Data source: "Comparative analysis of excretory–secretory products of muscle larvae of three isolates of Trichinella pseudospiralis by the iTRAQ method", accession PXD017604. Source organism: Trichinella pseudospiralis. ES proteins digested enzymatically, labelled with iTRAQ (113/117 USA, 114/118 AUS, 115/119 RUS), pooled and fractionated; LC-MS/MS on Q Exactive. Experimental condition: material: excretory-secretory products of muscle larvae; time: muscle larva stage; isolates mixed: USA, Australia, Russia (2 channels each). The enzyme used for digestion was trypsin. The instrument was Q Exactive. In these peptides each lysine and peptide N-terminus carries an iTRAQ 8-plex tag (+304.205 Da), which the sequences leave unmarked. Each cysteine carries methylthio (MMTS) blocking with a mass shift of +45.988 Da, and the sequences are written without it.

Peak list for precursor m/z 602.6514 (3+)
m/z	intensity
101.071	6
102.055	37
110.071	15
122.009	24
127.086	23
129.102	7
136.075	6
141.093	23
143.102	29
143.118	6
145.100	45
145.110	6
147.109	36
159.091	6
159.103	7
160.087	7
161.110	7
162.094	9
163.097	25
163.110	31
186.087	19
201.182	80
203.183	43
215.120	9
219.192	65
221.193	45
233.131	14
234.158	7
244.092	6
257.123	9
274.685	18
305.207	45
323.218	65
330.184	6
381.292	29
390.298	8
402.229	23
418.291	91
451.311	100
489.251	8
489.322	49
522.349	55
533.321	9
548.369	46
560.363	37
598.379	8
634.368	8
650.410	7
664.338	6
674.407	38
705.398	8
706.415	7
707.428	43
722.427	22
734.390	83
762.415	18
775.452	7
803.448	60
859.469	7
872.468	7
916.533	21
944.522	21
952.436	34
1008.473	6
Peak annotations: 102.055: imm. E; 186.087: int. GGA; 257.123: int. AAN; 305.207: whole tag; 390.298: a1; 418.291: b1; 451.311: y1; 489.322: b2; 522.349: y2; 560.363: b3; 650.410: y4; 674.407: b4; 707.428: y5; 775.452: a5; 803.448: b5; 952.436: b6
Shortlist:
#1 IAANECFGGAAK	99%
Mods: only the fixed ones
Error: -5.6 ppm
Matched intensity: 39%
Backbone bonds with an ion: 10 of 11
Specificity: one end was not made by the enzyme